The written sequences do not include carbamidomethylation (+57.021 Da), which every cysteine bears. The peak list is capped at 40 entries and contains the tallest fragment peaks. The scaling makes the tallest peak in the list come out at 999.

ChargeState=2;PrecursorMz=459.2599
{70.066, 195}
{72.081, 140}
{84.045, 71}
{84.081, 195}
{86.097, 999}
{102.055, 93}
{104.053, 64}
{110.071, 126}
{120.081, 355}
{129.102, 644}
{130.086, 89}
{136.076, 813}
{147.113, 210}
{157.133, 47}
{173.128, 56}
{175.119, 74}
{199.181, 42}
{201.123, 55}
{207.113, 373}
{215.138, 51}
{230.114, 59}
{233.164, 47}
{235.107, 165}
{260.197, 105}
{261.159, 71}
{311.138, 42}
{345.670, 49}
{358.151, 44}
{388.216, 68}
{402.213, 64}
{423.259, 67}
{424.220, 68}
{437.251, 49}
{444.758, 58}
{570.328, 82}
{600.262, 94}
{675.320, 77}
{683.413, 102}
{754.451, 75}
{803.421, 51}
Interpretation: YAIFYIK (prob. 99%)
Precursor mass error: -0.6 ppm
Intensity explained: 73%
Backbone bonds with an ion: 6 of 6
Protein match: ADF-H domain-containing protein (PSYICH_LOCUS6932, A0A9P0CVM0)
Measured neutral mass: 916.505 Da
Ion assignments: 147.113 is y1; 260.197 is y2; 423.259 is y3; 570.328 is y4; 683.413 is y5; 754.451 is y6; 235.107 is b2; 129.102 is y1-H2O; 130.086 is y1-NH3; 207.113 is a2; 233.164 is int(IF-CO); 261.159 is int(IF); 311.138 is int(FY); 424.220 is int(IFY); 84.081 is immonium K-NH3; 86.097 is immonium L/I; 120.081 is immonium F; 136.076 is immonium Y

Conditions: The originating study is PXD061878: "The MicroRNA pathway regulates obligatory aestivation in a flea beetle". Species: Psylliodes chrysocephalus. Experimental condition: material: whole body, adult females (pool of 4). Proteins were proteolysed with trypsin. How were the spectra acquired? On Q Exactive, using HCD.